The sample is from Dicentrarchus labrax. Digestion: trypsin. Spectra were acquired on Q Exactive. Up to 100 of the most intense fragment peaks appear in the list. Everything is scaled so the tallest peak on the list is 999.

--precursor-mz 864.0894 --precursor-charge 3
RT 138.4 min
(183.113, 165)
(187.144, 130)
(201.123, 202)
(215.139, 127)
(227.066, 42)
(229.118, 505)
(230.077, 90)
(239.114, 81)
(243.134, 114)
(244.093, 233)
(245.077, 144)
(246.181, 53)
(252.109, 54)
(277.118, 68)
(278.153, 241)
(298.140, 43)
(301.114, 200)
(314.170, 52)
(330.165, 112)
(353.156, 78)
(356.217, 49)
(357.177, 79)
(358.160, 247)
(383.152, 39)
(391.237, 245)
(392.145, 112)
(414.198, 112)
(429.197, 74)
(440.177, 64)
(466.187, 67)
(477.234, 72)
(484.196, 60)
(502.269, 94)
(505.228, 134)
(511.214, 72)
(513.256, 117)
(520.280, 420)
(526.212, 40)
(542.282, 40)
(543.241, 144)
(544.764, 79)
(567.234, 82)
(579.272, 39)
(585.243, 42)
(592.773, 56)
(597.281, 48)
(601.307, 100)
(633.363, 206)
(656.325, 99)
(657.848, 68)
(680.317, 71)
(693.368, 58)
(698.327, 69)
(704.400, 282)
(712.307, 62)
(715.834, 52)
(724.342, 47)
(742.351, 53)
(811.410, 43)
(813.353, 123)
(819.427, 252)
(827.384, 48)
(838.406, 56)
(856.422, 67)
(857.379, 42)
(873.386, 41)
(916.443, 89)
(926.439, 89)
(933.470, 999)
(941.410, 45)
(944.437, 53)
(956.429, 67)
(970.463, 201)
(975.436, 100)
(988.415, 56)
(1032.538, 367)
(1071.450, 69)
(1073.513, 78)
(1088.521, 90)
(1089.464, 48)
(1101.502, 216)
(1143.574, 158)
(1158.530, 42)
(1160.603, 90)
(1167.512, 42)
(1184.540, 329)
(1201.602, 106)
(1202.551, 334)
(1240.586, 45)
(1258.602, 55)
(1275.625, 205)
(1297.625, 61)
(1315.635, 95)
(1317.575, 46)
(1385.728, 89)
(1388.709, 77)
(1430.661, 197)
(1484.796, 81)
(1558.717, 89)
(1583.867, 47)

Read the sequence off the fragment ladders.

For precursor m/z 864.0894 and charge 3+: neutral mass 2589.246 Da.

Stepping through the y ions from the C-terminus, beginning from water plus a proton (19.018):
y2 278.153: +259.135 = a gap consistent with K + M
y3 391.237: +113.084 = L/I
y4 520.280: +129.043 = E
y5 633.363: +113.083 = L/I
y6 704.400: +71.037 = A
y7 819.427: +115.027 = D
y8 933.470: +114.043 = N
y9 1032.538: +99.068 = V
y10 1160.603: +128.065 = Q
y11 1275.625: +115.022 = D
y12 1388.709: +113.084 = L/I
Final y -> MH+: 1201.54 = residues not identified by this step

b series, N-terminal residue first, counted from a proton (1.007):
b2 229.118: +228.111 = a gap consistent with D + L/I, or E + V, or M + P
b3 358.160: +129.042 = E
b4 505.228: +147.068 = F
b? 856.422: +351.194 = residues not identified by this step
b? 970.463: +114.041 = N
b? 1101.502: +131.039 = M
b? 1202.551: +101.049 = T
b? 1315.635: +113.084 = L/I
b? 1430.661: +115.026 = D
b? 1558.717: +128.056 = Q

These steps get as far as (228.111 Da)EF(351.194 Da)NMTLDQVNDALEL(259.135 Da), leaving the gaps open. Each L may be isoleucine.

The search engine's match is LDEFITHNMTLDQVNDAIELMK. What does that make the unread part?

228.111 Da is LD, whose residues add up to 228.111.
351.194 Da is ITH, whose residues add up to 351.191.
259.135 Da is MK, whose residues add up to 259.135.
Peptide mass: 2589.245 Da (calculated).

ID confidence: 99%
Assignments:
- int IT-CO, 187.14
- a2, 201.12
- int IT, 215.14
- int DE-H2O, 227.07
- b2, 229.12
- int ND, 230.08
- int TH, 239.11
- int IE, 243.13
- int DQ, 244.09
- int DE, 245.08
- int HN, 252.11
- int EF, 277.12
- y2, 278.15
- int NDA, 301.11
- int AIE, 314.17
- a3, 330.17
- int THN, 353.16
- int IEL, 356.22
- int LDQ, 357.18
- b3, 358.16
- int HNM, 383.15
- y3, 391.24
- int DEF, 392.15
- int NDAI, 414.20
- int DAIE, 429.20
- a4, 477.23
- int THNM, 484.20
- y4-H2O, 502.27
- b4, 505.23
- y4, 520.28
- b10-H2O(2+), 592.77
- y5, 633.36
- y6, 704.40
- b12(2+), 715.83
- y7, 819.43
- b7-H2O, 838.41
- b7, 856.42
- y8-NH3, 916.44
- y8, 933.47
- b8, 970.46
- y9, 1032.54
- a9, 1073.51
- b9, 1101.50
- y10-NH3, 1143.57
- y10, 1160.60
- b10-H2O, 1184.54
- b10, 1202.55
- y11-NH3, 1258.60
- y11, 1275.63
- b11-H2O, 1297.63
- b11, 1315.64
- y12, 1388.71
- b12, 1430.66
- b13, 1558.72